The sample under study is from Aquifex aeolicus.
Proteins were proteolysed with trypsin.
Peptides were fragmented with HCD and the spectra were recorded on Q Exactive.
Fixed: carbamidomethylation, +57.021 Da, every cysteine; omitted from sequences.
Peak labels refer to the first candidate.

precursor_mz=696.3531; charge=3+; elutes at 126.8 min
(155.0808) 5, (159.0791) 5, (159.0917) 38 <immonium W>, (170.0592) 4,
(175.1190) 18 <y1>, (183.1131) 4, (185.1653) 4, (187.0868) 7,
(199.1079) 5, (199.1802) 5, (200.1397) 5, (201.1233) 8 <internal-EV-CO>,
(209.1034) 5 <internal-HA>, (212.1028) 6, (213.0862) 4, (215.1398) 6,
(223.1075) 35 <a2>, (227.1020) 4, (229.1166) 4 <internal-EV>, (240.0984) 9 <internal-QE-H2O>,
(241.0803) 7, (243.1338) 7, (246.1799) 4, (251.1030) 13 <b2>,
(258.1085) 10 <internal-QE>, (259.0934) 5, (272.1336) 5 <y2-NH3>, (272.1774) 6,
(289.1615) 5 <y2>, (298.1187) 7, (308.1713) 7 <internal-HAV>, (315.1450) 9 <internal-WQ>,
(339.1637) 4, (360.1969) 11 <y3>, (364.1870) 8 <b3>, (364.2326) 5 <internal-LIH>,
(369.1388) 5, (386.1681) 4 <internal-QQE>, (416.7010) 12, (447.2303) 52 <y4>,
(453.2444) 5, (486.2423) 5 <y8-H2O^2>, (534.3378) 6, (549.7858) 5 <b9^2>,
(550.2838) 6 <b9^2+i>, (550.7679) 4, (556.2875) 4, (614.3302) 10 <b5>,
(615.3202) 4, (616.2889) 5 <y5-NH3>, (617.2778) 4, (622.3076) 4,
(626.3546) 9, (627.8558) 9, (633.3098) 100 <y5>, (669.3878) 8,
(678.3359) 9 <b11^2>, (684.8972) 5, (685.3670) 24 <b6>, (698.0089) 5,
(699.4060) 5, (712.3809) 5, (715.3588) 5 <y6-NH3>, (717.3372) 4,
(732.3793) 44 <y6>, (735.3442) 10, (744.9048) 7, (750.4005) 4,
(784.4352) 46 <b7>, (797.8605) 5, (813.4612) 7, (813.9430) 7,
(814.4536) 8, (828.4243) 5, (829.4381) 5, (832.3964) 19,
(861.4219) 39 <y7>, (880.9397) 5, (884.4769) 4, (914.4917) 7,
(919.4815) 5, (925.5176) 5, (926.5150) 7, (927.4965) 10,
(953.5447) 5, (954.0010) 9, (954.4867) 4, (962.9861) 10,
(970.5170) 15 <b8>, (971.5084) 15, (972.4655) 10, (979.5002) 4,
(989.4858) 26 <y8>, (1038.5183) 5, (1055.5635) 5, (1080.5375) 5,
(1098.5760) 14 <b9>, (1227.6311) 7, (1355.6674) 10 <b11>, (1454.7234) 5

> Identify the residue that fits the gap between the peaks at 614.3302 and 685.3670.
The interval measures 71.0368 and matches alanine (A), residue mass 71.0371.

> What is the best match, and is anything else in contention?
SYLIHAVWQQEVWSANR (99%)